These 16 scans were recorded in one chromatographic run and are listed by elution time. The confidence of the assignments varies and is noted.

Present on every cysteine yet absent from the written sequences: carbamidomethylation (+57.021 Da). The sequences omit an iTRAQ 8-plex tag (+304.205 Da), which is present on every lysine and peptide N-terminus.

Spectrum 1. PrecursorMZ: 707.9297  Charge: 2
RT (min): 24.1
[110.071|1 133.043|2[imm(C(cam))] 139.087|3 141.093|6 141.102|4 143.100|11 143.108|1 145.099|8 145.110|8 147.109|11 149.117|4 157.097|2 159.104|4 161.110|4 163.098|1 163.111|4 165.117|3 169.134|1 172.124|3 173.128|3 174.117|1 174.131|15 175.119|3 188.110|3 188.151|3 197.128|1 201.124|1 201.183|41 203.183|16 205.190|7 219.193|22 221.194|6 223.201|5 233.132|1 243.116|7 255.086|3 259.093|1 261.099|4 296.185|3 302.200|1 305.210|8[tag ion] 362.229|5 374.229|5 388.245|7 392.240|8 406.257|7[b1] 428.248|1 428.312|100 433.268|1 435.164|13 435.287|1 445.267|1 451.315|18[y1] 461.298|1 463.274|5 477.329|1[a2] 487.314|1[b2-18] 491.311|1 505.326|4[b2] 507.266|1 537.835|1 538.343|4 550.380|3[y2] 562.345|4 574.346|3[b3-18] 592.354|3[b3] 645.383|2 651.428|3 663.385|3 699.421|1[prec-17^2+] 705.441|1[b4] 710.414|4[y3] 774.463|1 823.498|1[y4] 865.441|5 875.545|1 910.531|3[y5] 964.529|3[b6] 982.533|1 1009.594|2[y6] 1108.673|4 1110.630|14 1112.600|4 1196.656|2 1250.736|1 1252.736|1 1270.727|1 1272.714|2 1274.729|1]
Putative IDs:
- TVSLCVK (90%)
Chemical formula: C48[13C]14H111N15[15N]2O17S
Explained intensity: 13%
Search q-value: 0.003

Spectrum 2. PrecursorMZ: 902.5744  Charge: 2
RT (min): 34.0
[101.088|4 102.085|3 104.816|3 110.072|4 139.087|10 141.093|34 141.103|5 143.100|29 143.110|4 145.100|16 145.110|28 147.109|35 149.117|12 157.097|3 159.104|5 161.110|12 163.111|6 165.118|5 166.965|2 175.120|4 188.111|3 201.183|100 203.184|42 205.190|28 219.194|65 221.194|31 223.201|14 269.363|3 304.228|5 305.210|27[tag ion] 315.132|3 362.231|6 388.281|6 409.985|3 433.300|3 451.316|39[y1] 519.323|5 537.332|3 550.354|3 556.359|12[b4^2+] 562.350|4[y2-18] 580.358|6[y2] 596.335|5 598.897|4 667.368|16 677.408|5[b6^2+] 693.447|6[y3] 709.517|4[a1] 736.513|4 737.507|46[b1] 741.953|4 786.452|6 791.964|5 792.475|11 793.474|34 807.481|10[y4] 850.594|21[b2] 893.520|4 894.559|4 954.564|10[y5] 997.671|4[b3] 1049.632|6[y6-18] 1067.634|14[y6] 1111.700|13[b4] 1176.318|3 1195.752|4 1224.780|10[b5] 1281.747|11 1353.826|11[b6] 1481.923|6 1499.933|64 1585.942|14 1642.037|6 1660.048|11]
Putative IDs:
- KLFNLEK (95%)
Chemical formula: C63[13C]21H142N19[15N]3O20
Explained intensity: 25%
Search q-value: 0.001

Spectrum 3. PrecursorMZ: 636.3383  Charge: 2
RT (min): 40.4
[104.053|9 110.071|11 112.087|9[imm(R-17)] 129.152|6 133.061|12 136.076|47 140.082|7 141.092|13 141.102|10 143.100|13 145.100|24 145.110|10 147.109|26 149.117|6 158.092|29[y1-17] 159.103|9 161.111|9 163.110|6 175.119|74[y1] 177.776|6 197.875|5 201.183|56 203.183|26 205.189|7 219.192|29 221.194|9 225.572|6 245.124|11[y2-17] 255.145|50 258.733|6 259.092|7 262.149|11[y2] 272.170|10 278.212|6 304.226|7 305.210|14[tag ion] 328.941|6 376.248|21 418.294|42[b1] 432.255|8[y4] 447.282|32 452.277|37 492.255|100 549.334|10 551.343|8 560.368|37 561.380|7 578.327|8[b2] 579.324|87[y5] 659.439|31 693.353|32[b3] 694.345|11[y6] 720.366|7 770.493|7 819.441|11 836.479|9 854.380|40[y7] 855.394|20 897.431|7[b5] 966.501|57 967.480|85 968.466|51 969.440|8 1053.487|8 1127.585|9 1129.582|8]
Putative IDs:
- ICDFGLSR (99%)
Chemical formula: C48[13C]7H90N15[15N]O16S
Explained intensity: 27%
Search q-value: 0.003

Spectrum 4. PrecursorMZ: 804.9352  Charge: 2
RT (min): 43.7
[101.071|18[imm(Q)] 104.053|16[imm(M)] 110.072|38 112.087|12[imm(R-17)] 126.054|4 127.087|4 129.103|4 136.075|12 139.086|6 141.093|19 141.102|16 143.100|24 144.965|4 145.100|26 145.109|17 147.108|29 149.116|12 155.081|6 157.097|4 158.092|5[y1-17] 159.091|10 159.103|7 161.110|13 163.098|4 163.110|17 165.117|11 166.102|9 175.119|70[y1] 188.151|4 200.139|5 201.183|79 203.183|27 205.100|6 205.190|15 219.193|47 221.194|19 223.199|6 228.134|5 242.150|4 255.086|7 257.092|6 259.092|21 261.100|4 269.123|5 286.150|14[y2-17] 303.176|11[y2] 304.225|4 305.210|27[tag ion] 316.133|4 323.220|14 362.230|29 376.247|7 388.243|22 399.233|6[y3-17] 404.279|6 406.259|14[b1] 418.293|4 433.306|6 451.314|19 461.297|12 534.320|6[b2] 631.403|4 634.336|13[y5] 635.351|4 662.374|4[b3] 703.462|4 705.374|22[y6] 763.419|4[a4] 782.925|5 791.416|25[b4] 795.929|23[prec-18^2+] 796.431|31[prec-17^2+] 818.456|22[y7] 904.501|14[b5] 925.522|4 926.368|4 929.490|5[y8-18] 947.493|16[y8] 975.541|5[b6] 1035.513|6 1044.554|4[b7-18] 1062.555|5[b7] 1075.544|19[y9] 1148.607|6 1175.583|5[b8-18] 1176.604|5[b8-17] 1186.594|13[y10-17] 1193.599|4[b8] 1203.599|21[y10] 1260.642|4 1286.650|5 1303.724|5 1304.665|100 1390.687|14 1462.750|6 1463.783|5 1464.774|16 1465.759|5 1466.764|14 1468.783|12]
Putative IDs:
- TQQELASMLQR (99%)
Chemical formula: C60[13C]7H117N20[15N]O22S
Explained intensity: 34%
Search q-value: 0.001
Source protein: Uncharacterized protein (PCOR1329_LOCUS73719, A0ABN9X5U9)

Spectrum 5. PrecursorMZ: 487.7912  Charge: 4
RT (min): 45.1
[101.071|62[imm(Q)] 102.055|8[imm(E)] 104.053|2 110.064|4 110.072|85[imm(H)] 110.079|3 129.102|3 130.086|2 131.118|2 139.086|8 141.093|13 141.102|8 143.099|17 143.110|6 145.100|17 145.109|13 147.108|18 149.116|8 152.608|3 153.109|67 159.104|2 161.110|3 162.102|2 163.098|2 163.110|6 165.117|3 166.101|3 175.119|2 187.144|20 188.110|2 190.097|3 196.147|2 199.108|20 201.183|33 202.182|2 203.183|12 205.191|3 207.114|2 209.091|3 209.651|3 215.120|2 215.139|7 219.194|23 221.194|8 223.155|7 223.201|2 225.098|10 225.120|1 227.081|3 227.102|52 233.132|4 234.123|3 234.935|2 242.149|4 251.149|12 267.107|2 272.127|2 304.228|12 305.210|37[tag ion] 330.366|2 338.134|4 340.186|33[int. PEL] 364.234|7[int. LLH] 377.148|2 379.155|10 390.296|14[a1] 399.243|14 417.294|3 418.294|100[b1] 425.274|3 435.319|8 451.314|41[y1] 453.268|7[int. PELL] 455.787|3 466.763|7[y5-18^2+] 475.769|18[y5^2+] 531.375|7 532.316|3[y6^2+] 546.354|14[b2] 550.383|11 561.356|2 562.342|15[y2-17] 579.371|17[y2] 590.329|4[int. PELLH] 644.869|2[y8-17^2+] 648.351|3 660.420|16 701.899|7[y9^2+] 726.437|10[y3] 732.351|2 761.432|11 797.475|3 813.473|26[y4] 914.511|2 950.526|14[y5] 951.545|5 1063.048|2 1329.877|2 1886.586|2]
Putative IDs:
- LQPELLHSFQK (99%)
Chemical formula: C76[13C]14H146N22[15N]2O23
Explained intensity: 47%
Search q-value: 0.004
Source protein: fructose-bisphosphate aldolase (PCOR1329_LOCUS72216, A0ABN9X038)

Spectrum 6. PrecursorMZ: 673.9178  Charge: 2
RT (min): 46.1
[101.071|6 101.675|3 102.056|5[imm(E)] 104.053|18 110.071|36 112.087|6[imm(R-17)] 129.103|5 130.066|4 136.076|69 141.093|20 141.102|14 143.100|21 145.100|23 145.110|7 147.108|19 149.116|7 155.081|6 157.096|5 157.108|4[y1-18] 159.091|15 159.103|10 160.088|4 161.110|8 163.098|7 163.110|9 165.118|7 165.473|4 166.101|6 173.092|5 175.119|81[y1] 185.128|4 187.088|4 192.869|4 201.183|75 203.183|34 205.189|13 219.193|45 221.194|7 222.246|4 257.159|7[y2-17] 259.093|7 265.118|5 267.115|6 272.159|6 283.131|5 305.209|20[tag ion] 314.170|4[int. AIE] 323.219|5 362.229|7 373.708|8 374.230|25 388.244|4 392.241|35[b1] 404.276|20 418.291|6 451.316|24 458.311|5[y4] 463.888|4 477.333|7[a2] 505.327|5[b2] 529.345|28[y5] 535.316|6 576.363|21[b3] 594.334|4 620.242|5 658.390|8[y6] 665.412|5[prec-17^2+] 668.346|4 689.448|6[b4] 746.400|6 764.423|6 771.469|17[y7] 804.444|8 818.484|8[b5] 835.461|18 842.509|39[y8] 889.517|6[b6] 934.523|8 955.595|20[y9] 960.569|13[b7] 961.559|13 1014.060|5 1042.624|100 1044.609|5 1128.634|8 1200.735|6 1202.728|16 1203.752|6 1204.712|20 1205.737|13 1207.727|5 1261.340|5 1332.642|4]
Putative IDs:
- SIAIEAAIVR (99%)
Chemical formula: C53[13C]7H107N16[15N]O17
Explained intensity: 27%
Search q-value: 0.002
Source protein: Cullin family profile domain-containing protein (PCOR1329_LOCUS2880, A0ABN9PH17)

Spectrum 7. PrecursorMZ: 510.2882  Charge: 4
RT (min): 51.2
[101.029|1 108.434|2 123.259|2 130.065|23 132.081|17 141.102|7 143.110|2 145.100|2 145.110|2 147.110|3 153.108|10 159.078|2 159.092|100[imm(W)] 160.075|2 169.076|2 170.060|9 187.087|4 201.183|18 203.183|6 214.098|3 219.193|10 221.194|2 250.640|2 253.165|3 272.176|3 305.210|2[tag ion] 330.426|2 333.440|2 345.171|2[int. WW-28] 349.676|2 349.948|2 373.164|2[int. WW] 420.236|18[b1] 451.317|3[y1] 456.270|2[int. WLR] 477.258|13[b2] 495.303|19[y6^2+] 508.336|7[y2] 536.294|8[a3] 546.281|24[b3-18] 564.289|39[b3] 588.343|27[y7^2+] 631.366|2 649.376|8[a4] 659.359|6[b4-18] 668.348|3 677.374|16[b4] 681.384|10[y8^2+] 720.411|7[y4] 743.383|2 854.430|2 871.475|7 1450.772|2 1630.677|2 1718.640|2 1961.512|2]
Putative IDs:
- DGSLWWLRPDGK (99%)
Chemical formula: C80[13C]14H144N24[15N]2O24
Explained intensity: 65%
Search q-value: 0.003

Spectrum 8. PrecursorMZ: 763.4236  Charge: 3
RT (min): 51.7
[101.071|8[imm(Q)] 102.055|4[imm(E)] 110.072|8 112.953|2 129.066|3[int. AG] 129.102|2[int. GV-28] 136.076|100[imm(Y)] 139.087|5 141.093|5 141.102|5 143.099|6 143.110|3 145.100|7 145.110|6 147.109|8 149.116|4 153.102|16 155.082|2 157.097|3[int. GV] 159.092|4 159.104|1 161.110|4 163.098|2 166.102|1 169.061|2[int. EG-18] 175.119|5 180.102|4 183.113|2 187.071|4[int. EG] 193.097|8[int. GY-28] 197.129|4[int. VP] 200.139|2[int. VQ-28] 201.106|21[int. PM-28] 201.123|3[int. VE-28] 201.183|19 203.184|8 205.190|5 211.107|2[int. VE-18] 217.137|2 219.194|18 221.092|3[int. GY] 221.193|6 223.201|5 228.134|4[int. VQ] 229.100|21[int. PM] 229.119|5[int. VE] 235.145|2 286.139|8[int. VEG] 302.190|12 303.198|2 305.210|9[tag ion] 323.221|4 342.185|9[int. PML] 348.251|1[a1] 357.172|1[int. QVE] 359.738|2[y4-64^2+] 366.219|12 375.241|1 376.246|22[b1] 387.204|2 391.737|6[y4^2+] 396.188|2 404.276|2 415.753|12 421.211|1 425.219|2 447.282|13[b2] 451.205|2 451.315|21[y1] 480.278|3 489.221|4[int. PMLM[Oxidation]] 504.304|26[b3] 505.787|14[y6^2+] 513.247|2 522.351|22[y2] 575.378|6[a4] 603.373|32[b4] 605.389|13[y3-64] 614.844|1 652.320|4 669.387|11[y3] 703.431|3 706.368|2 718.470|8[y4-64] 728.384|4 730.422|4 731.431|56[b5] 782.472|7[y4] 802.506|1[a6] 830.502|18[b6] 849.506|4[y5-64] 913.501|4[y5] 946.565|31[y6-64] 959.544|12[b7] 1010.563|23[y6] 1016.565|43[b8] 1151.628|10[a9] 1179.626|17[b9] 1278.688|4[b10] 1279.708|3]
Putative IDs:
- AAGVQVEGYVPMLM[Oxidation]AK (99%)
Chemical formula: C88[13C]14H170N24[15N]2O28S2
Explained intensity: 73%
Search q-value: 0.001

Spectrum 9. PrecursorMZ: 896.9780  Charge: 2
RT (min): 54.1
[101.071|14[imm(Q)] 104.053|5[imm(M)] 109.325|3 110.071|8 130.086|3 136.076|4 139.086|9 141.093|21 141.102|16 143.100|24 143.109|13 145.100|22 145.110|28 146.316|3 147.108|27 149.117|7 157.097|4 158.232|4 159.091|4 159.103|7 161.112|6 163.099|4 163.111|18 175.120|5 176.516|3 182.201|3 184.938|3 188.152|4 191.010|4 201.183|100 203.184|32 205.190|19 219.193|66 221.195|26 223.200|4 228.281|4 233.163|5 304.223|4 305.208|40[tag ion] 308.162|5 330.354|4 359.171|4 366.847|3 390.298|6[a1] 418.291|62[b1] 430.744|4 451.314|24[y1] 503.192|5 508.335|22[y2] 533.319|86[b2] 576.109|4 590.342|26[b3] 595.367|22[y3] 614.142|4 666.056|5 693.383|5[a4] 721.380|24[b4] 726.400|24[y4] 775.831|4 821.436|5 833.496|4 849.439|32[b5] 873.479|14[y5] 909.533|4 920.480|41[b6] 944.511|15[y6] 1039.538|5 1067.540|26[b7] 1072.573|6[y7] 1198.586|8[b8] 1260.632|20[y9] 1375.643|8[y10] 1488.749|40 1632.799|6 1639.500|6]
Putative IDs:
- LDGMQAFMSGK (99%)
Chemical formula: C64[13C]14H129N19[15N]2O22S2
Explained intensity: 46%
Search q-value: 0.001
Source protein: SCP2 domain-containing protein (PCOR1329_LOCUS80537, A0ABN9Y0G0)

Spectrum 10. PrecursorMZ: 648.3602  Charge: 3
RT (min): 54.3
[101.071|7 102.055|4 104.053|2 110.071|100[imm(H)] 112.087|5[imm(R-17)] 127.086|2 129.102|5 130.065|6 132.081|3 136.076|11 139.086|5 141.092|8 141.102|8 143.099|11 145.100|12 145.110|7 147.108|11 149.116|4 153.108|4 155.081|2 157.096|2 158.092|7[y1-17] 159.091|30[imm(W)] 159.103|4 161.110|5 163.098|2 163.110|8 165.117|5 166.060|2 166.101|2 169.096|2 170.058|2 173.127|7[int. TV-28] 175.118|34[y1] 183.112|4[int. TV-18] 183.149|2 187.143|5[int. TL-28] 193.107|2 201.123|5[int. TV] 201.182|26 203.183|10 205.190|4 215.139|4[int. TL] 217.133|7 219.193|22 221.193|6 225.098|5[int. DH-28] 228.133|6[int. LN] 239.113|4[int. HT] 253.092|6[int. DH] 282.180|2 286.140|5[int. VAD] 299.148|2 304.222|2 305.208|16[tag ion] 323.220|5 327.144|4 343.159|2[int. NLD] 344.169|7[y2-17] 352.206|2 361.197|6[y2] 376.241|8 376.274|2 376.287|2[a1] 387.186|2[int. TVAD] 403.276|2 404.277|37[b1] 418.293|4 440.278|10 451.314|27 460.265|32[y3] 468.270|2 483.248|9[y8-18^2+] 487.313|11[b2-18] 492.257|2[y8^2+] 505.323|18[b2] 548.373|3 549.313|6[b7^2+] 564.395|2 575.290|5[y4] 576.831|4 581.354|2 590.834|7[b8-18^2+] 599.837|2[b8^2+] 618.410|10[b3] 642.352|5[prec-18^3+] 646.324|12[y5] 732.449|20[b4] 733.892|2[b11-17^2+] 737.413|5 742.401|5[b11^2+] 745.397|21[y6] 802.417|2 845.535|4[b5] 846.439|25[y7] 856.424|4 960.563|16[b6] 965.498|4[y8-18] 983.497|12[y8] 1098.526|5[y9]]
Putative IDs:
- VTLNLDHTVADVWR (99%)
Chemical formula: C80[13C]7H139N24[15N]O25
Explained intensity: 63%
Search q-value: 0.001
Source protein: UBX domain-containing protein (PCOR1329_LOCUS31704, A0ABN9SQS8)

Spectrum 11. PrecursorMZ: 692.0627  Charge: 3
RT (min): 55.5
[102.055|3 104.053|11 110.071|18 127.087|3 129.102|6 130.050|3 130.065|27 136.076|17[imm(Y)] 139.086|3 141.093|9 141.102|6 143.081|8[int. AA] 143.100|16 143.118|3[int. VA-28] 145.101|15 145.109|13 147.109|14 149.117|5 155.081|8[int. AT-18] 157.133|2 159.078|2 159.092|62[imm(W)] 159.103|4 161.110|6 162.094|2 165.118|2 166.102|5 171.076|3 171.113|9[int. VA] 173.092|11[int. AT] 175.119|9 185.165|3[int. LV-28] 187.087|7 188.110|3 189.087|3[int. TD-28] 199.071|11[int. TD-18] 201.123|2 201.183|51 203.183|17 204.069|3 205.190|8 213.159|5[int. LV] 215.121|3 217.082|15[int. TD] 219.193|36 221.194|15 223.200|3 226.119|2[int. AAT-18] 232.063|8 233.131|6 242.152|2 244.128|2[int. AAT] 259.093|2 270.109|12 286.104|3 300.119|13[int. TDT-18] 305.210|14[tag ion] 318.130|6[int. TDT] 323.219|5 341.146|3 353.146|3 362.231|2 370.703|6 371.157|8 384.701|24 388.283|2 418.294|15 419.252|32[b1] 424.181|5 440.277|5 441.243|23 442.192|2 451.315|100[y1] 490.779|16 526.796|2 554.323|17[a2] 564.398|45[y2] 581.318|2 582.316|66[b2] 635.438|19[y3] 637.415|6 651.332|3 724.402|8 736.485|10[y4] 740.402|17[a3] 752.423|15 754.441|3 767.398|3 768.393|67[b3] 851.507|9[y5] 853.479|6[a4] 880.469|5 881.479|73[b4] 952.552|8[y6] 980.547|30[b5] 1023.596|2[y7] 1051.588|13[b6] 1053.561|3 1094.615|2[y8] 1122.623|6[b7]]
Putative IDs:
- NYWLVAATDTAIK (99%)
Chemical formula: C82[13C]14H152N22[15N]2O26
Explained intensity: 57%
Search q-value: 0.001

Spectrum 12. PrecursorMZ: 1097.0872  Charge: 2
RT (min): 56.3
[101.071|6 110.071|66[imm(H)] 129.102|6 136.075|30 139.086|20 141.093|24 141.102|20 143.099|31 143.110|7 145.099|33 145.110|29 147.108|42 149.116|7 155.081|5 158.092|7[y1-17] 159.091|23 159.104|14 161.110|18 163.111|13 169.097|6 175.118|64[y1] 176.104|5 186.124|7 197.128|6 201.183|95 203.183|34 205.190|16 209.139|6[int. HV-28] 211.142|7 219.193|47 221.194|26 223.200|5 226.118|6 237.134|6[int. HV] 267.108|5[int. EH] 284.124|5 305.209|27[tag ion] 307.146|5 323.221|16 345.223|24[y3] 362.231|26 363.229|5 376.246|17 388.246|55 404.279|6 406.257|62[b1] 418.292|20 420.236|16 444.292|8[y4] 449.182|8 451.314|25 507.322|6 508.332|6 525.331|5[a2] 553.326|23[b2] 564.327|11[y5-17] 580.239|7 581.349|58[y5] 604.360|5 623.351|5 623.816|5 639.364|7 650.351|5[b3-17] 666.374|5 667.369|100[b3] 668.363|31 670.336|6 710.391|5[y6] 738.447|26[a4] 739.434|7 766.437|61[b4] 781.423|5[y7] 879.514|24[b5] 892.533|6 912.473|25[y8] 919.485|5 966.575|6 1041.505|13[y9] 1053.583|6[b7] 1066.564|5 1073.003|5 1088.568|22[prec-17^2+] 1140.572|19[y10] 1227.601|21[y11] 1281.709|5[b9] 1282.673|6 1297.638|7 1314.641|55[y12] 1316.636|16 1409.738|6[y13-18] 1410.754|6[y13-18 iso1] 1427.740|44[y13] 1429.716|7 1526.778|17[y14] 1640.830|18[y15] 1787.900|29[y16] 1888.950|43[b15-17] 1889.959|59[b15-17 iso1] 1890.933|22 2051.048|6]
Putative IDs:
- TFNVISSVEMAEHVGIR (99%)
Chemical formula: C89[13C]7H157N26[15N]O29S
Explained intensity: 50%
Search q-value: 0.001

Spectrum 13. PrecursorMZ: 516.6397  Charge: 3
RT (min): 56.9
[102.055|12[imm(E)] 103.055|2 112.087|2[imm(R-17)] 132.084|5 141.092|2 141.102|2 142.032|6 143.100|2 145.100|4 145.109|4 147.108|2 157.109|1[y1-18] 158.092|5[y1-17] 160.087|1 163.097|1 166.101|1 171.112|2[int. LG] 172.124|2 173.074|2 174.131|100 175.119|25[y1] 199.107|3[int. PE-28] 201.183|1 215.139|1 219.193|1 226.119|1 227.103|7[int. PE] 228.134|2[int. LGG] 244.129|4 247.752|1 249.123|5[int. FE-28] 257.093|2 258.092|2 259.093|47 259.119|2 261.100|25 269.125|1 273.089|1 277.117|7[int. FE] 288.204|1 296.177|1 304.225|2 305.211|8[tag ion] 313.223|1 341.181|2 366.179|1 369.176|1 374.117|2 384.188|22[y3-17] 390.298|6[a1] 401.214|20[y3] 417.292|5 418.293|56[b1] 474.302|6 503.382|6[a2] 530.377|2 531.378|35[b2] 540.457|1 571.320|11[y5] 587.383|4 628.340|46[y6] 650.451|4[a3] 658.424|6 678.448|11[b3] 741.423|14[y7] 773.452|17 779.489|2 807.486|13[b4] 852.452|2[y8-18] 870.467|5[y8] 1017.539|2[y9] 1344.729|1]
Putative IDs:
- LIFELGGLPER (55%)
- LLFELGGLPER (40%)

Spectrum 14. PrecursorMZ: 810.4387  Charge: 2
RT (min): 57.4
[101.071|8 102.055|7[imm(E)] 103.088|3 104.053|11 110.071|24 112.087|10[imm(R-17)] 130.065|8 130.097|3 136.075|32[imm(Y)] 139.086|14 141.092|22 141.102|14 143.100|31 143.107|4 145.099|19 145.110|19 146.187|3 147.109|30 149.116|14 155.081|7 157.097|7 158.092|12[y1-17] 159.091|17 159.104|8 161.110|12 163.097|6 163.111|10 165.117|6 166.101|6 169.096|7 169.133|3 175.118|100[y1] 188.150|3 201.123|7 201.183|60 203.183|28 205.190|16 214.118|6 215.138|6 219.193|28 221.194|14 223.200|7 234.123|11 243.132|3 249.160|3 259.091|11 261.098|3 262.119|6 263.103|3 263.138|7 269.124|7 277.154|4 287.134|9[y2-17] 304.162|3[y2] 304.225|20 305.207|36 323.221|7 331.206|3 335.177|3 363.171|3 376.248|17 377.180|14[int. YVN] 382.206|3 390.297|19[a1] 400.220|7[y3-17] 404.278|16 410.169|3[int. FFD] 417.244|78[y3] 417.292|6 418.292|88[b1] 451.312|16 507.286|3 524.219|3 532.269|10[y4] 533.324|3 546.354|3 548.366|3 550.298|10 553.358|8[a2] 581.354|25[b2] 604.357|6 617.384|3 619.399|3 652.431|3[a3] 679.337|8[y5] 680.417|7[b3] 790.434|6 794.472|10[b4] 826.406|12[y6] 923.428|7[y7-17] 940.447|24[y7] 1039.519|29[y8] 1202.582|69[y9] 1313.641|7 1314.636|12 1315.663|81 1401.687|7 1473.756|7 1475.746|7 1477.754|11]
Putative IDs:
- IYVNFFDLER (99%)
Chemical formula: C70[13C]7H114N17[15N]O20
Explained intensity: 41%
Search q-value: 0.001
Source protein: L-dopachrome isomerase (PCOR1329_LOCUS14754, A0ABN9QTC8)

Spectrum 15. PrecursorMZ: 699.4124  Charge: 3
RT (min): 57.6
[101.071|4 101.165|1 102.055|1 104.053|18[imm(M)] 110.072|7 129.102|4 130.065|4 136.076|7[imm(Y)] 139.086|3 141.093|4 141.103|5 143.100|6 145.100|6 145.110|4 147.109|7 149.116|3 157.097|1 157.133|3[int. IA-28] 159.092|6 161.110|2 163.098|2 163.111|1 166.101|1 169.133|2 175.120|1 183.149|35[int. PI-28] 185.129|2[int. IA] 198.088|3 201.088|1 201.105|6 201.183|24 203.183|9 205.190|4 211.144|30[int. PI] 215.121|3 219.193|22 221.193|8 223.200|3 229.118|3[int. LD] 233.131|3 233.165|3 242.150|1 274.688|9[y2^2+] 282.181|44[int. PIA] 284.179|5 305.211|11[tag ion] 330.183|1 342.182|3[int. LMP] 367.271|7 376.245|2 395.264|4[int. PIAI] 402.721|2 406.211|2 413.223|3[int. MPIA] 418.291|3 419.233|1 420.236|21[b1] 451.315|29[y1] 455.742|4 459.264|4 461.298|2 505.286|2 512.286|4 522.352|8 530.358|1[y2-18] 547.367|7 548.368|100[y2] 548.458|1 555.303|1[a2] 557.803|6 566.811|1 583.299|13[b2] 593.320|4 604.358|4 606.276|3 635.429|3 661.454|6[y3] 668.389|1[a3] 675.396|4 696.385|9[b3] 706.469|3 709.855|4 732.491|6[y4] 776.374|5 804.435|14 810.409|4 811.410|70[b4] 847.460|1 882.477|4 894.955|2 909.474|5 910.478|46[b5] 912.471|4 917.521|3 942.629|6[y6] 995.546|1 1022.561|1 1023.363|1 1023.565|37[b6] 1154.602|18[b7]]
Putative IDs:
- DYLDVLMPIAIPK (99%)
Chemical formula: C84[13C]14H162N20[15N]2O25S
Explained intensity: 64%
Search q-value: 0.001
Source protein: J domain-containing protein (PCOR1329_LOCUS34097, A0ABN9SZK4)

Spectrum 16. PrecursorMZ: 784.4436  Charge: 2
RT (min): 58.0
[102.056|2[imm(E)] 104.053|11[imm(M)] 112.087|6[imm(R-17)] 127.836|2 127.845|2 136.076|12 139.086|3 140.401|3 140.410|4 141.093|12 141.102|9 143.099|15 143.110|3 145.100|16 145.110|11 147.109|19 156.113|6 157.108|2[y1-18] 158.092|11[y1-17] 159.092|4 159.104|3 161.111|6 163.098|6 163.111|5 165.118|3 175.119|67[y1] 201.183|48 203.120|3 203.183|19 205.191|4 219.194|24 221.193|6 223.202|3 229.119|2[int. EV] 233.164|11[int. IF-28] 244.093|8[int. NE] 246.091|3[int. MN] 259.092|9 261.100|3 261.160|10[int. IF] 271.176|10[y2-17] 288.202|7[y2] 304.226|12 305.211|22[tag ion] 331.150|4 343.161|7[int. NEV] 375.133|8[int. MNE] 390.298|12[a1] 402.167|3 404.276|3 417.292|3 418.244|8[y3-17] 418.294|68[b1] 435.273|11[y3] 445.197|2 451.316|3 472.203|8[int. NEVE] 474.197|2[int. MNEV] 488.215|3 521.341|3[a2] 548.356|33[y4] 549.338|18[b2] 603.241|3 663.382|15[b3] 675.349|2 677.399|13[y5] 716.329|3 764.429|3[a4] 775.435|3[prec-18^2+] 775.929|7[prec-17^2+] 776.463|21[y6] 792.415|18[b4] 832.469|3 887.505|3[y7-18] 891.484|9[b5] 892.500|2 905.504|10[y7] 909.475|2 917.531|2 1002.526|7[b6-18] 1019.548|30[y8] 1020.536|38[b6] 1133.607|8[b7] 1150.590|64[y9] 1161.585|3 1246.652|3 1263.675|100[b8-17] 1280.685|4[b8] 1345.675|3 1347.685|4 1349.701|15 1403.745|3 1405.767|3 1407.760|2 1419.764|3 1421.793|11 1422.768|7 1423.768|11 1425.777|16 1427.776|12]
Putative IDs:
- LMNEVEIFLR (99%)
Chemical formula: C64[13C]7H118N17[15N]O19S
Explained intensity: 63%
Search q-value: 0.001
Source protein: Dynamin GTPase domain-containing protein (PCOR1329_LOCUS55112, A0ABN9V8X9)

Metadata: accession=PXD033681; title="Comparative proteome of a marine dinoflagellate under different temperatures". Sample origin: Prorocentrum donghaiense. The study asks how temperature changes the proteome of the marine dinoflagellate Prorocentrum donghaiense. Cultures were acclimated semi-continuously at 19, 22, 25 and 28 °C, and two biological replicates per temperature were combined in one iTRAQ 8-plex set that was fractionated before LC-MS/MS. Sample details: material: cells; medium: K medium in filtered seawater (30 psu); itraq mix: 19, 22, 25 and 28 °C, two biological replicates each. Protease for the digest: trypsin. Acquisition details: instrument Q Exactive, fragmentation HCD.